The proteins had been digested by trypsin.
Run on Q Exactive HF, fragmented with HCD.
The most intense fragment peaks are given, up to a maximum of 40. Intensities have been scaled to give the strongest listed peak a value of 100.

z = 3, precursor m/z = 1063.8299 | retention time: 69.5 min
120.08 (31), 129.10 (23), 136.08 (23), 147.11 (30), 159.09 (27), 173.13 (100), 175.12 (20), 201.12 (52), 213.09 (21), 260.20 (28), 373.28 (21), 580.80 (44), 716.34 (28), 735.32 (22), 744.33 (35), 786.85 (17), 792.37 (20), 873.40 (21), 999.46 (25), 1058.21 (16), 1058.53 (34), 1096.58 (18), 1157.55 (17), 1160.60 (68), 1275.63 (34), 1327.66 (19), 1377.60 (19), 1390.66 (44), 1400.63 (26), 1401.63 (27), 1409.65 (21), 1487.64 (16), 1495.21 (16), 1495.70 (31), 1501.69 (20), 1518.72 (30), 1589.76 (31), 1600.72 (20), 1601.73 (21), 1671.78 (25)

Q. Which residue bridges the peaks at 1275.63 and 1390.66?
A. A difference of 115.03 is observed; it matches aspartate (D), residue mass 115.03.

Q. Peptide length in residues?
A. 27 residues long.

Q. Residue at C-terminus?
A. K (lysine).

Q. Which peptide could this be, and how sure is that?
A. TVN[Deamidated]EDRPWTGQDSLAQDDPEM[Oxidation]WDLLLK (0.90)

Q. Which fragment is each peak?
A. 129.10 (y_1-H2O) | 147.11 (y_1) | 159.09 (imm. W) | 173.13 (a_2) | 201.12 (b_2) | 213.09 (int(DP)) | 260.20 (y_2) | 373.28 (y_3) | 580.80 (y_9^2) | 716.34 (b_6) | 735.32 (b_13-H2O^2) | 744.33 (b_13^2) | 786.85 (y_13-NH3^2) | 999.46 (b_8) | 1160.60 (y_9) | 1275.63 (y_10) | 1390.66 (y_11) | 1400.63 (b_12) | 1401.63 (b_12+i) | 1487.64 (b_13) | 1501.69 (y_12-NH3) | 1518.72 (y_12) | 1589.76 (y_13) | 1600.72 (b_14) | 1601.73 (b_14+i) | 1671.78 (b_15)

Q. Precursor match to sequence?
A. Error in ppm: +2.2 (calculated m/z 1063.8276).

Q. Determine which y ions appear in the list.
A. y1, y2, y3, y9, y10, y11, y12 and y13.

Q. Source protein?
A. Serine hydroxymethyltransferase (F2P81_012274, A0A6A4SH83), residues 486 to 512; it is shared, with other genes numbering 2.

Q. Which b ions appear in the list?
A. b2, b6, b8, b12, b13, b14 and b15.